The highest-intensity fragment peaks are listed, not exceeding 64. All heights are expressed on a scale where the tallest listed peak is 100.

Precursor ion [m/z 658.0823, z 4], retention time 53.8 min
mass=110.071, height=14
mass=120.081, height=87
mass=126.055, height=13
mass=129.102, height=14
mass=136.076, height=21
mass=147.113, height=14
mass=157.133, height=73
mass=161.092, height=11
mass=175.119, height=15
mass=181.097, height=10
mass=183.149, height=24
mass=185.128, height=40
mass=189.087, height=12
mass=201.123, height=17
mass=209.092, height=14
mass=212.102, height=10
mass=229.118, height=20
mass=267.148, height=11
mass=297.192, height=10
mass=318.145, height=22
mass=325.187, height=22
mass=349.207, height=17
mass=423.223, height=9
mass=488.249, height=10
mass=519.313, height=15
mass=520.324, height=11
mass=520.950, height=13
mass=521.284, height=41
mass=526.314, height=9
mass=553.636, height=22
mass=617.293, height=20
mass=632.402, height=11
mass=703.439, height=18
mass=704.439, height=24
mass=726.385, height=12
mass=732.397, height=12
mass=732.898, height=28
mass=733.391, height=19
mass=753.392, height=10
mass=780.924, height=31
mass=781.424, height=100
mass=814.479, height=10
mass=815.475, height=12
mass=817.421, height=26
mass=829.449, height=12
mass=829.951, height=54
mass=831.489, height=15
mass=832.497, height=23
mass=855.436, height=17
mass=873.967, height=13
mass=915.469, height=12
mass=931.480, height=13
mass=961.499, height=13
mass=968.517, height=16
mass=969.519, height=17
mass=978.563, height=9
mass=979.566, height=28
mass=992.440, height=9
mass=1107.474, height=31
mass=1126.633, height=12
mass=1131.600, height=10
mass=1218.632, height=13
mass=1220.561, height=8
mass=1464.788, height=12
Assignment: [+26.0157]-QGLYELSASNFELHVAQGDHFIK
Conf.: 40%
Neutral mass: 2628.300 Da
Peaks accounted for: [(110.071, "imm H"), (120.081, "imm F"), (129.102, "y1-H2O"), (136.076, "imm Y"), (147.113, "y1"), (212.102, "b2"), (297.192, "a3"), (325.187, "b3"), (488.249, "b4"), (526.314, "y4-H2O"), (617.293, "b5"), (915.469, "y8")]

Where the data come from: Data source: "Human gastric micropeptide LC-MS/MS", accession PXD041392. Organism(s): Homo sapiens. Experimental condition: extract: 3-10 kDa ultrafiltration fraction. The digest was prepared with trypsin. Spectra were recorded on Orbitrap Fusion Lumos using HCD fragmentation.